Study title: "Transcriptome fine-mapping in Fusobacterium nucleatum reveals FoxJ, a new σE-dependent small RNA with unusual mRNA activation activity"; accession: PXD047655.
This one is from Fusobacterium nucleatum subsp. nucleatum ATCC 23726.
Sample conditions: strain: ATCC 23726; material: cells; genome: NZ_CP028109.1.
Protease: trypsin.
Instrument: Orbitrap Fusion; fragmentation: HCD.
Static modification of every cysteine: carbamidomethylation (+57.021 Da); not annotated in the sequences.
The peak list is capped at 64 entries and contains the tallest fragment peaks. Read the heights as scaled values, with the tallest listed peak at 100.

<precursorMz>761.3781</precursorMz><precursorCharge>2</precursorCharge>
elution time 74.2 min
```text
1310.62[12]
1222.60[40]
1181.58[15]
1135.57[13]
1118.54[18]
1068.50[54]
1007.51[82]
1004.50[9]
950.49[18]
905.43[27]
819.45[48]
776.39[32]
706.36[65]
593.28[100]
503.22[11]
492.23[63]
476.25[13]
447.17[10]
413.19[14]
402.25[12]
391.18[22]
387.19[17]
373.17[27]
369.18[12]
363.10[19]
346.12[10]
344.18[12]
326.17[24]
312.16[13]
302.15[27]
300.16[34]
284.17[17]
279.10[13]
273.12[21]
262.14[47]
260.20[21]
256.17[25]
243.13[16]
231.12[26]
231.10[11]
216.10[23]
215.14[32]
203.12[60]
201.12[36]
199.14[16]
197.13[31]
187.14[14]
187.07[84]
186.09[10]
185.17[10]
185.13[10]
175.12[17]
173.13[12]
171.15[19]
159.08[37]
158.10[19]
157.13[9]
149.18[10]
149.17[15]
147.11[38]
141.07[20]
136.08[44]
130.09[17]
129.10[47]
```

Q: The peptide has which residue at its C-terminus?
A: K = lysine.

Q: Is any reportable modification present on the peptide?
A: Negative.

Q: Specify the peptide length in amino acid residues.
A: It contains 14 residues.

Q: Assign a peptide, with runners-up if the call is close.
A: GEISQGMLLTTEDK - secure

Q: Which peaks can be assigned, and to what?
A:
129.10: y1-H2O
130.09: y1-NH3
147.11: y1
159.08: a2
173.13: internal IS-CO
186.09: internal QG
187.07: b2
187.14: internal LT-CO
197.13: internal LT-H2O
201.12: internal IS
215.14: internal LT
216.10: internal SQ
231.10: internal TE
243.13: internal EI
262.14: y2
273.12: internal SQG
300.16: b3
302.15: internal GML
346.12: internal TED
369.18: b4-H2O
373.17: y3-H2O
387.19: b4
391.18: y3
447.17: internal TTED
492.23: y4
593.28: y5
706.36: y6
819.45: y7
950.49: y8
1007.51: y9
1118.54: y10-NH3
1135.57: y10
1222.60: y11

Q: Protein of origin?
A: Methionine--tRNA ligase (metG, Q8RE57), residues 604 to 617.

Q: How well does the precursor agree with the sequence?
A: Compared with the calculated m/z (761.3769), the error amounts to +1.6 ppm.

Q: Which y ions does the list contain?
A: y1, y2, y3, y4, y5, y6, y7, y8, y9, y10 and y11.

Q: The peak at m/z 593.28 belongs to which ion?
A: The m/z 593.28 peak is y5, meaning the last 5 residues (TTEDK), charge 1+.